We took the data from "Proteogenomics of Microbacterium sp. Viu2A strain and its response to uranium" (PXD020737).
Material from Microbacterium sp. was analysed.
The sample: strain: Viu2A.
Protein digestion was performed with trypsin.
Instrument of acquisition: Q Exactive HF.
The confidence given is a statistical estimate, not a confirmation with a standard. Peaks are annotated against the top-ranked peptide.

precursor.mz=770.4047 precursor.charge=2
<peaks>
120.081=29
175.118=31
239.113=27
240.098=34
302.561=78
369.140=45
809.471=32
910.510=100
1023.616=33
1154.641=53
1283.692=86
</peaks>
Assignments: 175.118 [y(1) +R] | 809.471 [y(6)] | 910.510 [y(7) +T] | 1023.616 [y(8) +L] | 1154.641 [y(9) +M] | 1283.692 [y(10) +E] | 239.113 [b(2)-H2O] | 240.098 [b(2)-NH3] | 369.140 [b(3)-NH3] | 120.081 [immonium F]
Plausible peptides:
  QQEMLTFLNIFR (prob. 99%)
Modifications: none
Calculated mass: 1538.7915 Da
Error: +2.1 ppm
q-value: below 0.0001
Observed mass: 1538.795 Da
Residues the ladder does not order: F7-F11